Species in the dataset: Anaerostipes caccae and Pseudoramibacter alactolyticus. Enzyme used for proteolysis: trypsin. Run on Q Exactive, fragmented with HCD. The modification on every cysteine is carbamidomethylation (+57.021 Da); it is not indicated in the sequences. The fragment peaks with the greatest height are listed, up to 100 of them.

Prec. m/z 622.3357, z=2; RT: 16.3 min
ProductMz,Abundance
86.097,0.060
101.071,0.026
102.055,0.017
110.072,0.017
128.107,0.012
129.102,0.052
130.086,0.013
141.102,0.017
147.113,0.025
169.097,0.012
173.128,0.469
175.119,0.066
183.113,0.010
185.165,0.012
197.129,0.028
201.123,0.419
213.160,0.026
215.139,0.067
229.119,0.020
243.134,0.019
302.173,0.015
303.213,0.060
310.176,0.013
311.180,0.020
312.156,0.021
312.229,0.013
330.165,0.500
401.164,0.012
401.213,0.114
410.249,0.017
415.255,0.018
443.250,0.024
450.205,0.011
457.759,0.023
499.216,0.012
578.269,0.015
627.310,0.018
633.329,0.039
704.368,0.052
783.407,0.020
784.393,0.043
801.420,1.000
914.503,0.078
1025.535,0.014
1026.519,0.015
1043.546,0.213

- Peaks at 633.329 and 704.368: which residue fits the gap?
  Delta = 71.039; match: alanine (A) (residue mass 71.037).

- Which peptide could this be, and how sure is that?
  TVEIPASNEKR
ID confidence: 99%

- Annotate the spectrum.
  immonium L/I at 86.097 | immonium E at 102.055 | PA-CO internal at 141.102 | PA internal at 169.097 | a2 at 173.128 | y1 at 175.119 | b2-H2O at 183.113 | b2 at 201.123 | EI-CO internal at 215.139 | VE internal at 229.119 | EI internal at 243.134 | a3 at 302.173 | y2 at 303.213 | b3-H2O at 312.156 | b3 at 330.165 | y7(2+) at 401.213 | a4 at 415.255 | b4 at 443.250 | y8(2+) at 457.759 | PASNE internal at 499.216 | PASNEK internal at 627.310 | y5 at 633.329 | y6 at 704.368 | y7-H2O at 783.407 | y7-NH3 at 784.393 | y7 at 801.420 | y8 at 914.503 | y9-H2O at 1025.535 | y9-NH3 at 1026.519 | y9 at 1043.546

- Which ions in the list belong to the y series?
  y1, y2, y5, y6, y7, y8 and y9.

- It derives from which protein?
  Small ribosomal subunit protein uS8 (rpsH, E6MHL2, Pseudoramibacter alactolyticus), residues 24 to 34.

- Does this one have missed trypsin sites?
  1, after K10.

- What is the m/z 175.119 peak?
  Assignment for m/z 175.119: y1, i.e. the last residue (R), charge 1+.